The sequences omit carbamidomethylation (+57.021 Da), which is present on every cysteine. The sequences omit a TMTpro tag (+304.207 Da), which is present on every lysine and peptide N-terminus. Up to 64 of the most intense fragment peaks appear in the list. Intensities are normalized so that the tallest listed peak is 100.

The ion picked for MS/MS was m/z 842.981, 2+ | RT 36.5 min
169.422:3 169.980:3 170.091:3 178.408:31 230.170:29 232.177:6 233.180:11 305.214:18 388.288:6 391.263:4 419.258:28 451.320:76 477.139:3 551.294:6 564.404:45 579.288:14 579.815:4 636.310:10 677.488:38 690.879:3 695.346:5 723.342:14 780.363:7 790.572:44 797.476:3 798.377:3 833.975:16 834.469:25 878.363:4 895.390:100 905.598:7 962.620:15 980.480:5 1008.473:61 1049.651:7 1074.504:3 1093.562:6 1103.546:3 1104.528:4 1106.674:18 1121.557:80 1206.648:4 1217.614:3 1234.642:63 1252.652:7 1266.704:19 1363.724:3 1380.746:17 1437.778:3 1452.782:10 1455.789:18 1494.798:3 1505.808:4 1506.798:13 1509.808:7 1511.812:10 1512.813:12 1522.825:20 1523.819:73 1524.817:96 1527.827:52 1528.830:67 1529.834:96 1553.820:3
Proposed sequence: NCGSGDILLK
Estimated confidence: 99%
Molecular formula: C60[13C]14H127N15[15N]4O22S
Calculated monoisotopic mass: 1683.9475 Da
Matched intensity: 55%
Backbone bonds with an ion: 9 of 9
From protein: Protein Njmu-R1 (C17orf75, Q9HAS0)
Species: Homo sapiens
Neutral mass: 1683.947 Da
Peaks accounted for: 451.320: y1 | 564.404: y2 | 677.488: y3 | 790.572: y4 | 905.598: y5 | 962.620: y6 | 1049.651: y7 | 1106.674: y8 | 1266.704: y9 | 419.258: b1 | 579.288: b2 | 636.310: b3 | 723.342: b4 | 780.363: b5 | 895.390: b6 | 1008.473: b7 | 1121.557: b8 | 1234.642: b9 | 878.363: b6-NH3 | 1103.546: b8-H2O | 1104.528: b8-NH3 | 1217.614: b9-NH3 | 391.263: a1 | 551.294: a2 | 695.346: a4 | 980.480: a7 | 1093.562: a8 | 1206.648: a9 | 833.975: parent-H2O 2+ | 834.469: parent-NH3 2+ | 305.214: intact tag

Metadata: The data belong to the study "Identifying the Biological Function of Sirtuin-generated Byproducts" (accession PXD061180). The analysed material came from Homo sapiens. Experimental condition: strain: HCT116; material: cell lysate; extract: soluble fraction after 48-58 °C heat gradient; multiplexed treatments: water control, O-acetyl-ADP-ribose, ADP-ribose, nicotinamide, NAD, AMP (1 mM each). Digestion was done with trypsin. Note that the data were acquired on Orbitrap Fusion Lumos with HCD fragmentation.